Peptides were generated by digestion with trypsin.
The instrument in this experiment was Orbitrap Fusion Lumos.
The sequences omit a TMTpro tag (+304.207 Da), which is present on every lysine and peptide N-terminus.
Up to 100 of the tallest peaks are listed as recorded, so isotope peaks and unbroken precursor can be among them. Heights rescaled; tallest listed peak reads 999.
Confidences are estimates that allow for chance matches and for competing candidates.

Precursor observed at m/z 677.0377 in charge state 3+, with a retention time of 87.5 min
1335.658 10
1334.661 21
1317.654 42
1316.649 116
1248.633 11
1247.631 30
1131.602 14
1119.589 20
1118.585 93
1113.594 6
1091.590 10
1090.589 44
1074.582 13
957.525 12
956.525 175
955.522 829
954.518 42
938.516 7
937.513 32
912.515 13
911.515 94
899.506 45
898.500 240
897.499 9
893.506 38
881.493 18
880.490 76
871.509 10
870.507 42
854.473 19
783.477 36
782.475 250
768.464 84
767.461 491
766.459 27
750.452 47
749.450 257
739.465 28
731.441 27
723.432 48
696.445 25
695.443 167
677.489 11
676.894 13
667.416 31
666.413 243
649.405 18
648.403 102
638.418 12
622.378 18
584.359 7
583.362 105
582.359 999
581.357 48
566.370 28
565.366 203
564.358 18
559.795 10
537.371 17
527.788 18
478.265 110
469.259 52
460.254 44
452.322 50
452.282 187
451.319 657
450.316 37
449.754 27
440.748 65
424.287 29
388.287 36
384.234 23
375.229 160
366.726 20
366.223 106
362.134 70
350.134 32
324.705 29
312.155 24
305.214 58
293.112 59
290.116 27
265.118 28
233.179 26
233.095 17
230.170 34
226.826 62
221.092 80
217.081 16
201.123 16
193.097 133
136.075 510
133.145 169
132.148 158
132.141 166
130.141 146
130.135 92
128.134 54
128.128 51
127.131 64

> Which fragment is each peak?
451.319 → y1 +K
582.359 → y2 +M
695.443 → y3 +L
782.475 → y4 +S
911.515 → y5 +E
1074.582 → y6 +Y
1131.602 → y7 +G
452.282 → b1 +F
565.366 → b2 +L
666.413 → b3 +T
767.461 → b4 +T
898.500 → b5 +M
955.522 → b6 +G
1118.585 → b7 +Y
1247.631 → b8 +E
1334.661 → b9 +S
893.506 → y5-18
1113.594 → y7-18
648.403 → b3-18
749.450 → b4-18
880.490 → b5-18
937.513 → b6-18
1316.649 → b9-18
424.287 → a1
537.371 → a2
638.418 → a3
739.465 → a4
870.507 → a5
1090.589 → a7
193.097 → internal GY-28
201.123 → internal SL
217.081 → internal ES
221.092 → internal GY
233.095 → internal TM
265.118 → internal YE-28
290.116 → internal TMG
293.112 → internal YE
350.134 → internal GYE
136.075 → Imm-Y
305.214 → whole tag
127.131 → tag reporter
128.128 → tag reporter
128.134 → tag reporter
130.135 → tag reporter
130.141 → tag reporter
132.141 → tag reporter
132.148 → tag reporter
133.145 → tag reporter
452.322 → y1+i
566.370 → b2+i
583.362 → y2+i
649.405 → b3-18+i
667.416 → b3+i
696.445 → y3+i
750.452 → b4-18+i
768.464 → b4+i
783.477 → y4+i
871.509 → a5+i
881.493 → b5-18+i
899.506 → b5+i
912.515 → y5+i
938.516 → b6-18+i
956.525 → b6+i
957.525 → b6+2i
1091.590 → a7+i
1119.589 → b7+i
1248.633 → b8+i
1317.654 → b9-18+i
1335.658 → b9+i

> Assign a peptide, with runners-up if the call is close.
FLTTMGYESLMK (very strong)

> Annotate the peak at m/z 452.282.
m/z 452.282 is due to b1, that is, the first residue (F), charge 1+.

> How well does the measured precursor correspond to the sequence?
The error is -0.4 ppm relative to the theoretical m/z of 677.0380.